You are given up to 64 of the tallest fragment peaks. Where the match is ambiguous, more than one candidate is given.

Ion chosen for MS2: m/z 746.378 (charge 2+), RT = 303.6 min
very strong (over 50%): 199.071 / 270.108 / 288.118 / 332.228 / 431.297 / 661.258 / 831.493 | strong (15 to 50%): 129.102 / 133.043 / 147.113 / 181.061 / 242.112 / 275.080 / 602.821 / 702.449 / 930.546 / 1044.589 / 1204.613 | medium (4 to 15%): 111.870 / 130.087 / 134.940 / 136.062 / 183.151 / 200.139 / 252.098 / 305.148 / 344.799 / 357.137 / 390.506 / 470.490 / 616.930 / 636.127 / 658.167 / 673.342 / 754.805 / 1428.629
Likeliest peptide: (ac)-SSAC(cam)NVESAIVGKK
Assignment confidence: confident, 99%
Modifications: acetylation on the N-terminus and carbamidomethylation on C4; Calculated monoisotopic mass: 1490.7399 Da; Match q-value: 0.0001; Protein: Glutamyl-tRNA synthetase (TRIADDRAFT_54976, B3RQG2); Observed mass: 1490.741 Da; Order taken from the database: S1-A3, C4-V6, S8-I10, G12-K13
Fragment ions: 129.102 y1-H2O; 130.087 y1-NH3; 133.043 C(cam) immonium; 147.113 y1; 199.071 b2-H2O; 270.108 b3-H2O; 275.080 internal-C(cam)N; 288.118 b3; 332.228 y3; 431.297 y4; 602.821 y11 2+; 661.258 b6; 673.342 y13-NH3 2+; 702.449 y7; 831.493 y8

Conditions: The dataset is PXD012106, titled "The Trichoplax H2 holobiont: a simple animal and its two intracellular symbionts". Source species: Trichoplax sp. H2. Proteins were digested with trypsin. The peptide ions were fragmented by HCD; the mass spectrometer was Q Exactive.